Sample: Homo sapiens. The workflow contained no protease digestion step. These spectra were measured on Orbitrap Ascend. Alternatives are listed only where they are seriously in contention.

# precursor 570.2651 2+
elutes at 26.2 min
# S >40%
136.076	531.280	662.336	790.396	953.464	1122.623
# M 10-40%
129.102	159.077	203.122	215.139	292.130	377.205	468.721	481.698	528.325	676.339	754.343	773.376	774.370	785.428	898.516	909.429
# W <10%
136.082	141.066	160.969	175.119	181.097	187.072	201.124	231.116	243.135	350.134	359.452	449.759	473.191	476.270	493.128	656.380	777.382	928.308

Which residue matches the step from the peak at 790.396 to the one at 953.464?
Subtraction gives 163.068, which matches the residue mass of tyrosine (Y) (163.063).

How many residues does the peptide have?
10 amino acid residues.

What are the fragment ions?
377.205  y3
476.270  y4
662.336  y6
790.396  y7
953.464  y8
187.072  b2
350.134  b3
129.102  y1-H2O
773.376  y7-NH3
468.721  y8-NH3^2
159.077  a2
201.124  int(VT)
292.130  int(YQ)
136.076  imm Y

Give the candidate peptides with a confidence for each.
{"DAYQGEVTEK": 0.99}
Probably mixed in: EIIEQPKQR, charge 2, m/z 570.82; its peaks: y1 175.119, b2 243.135, y4 528.325, y5 656.380, y6 785.428, y7 898.516